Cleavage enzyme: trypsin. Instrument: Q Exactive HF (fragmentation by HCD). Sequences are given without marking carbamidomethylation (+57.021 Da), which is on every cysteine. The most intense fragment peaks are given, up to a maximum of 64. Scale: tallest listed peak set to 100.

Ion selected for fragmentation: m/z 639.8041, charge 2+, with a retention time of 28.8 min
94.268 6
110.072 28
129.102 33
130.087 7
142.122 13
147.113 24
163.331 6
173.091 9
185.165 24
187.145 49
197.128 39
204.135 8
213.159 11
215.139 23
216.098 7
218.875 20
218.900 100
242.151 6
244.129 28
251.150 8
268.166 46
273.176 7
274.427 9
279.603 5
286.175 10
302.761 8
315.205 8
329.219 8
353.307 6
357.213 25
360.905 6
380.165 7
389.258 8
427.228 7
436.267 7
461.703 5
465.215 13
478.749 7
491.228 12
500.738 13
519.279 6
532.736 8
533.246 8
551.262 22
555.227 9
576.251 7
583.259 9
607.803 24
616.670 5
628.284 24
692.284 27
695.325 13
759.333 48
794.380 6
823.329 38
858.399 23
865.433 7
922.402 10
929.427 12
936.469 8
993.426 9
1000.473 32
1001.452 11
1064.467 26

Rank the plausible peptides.
ITAAVMHM(ox)GGM(ox)K [98%]

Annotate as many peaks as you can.
- 147.113: y1 +K
- 555.227: y5
- 692.284: y6 +H
- 823.329: y7 +M
- 922.402: y8 +V
- 461.703: y8^2
- 993.426: y9 +A
- 1064.467: y10 +A
- 532.736: y10^2
- 583.259: y11^2 +T
- 215.139: b2 +IT
- 286.175: b3 +A
- 357.213: b4 +A
- 129.102: y1-H2O
- 130.087: y1-NH3
- 491.228: y5-CH4SO
- 628.284: y6-CH4SO
- 858.399: y8-CH4SO
- 929.427: y9-CH4SO
- 1000.473: y10-CH4SO
- 500.738: y10-CH4SO^2
- 551.262: y11-CH4SO^2
- 197.128: b2-H2O
- 268.166: b3-H2O
- 187.145: a2
- 329.219: a4
- 607.803: p-CH4SO^2
- 242.151: int. AAV
- 244.129: int. TAA
- 110.072: imm H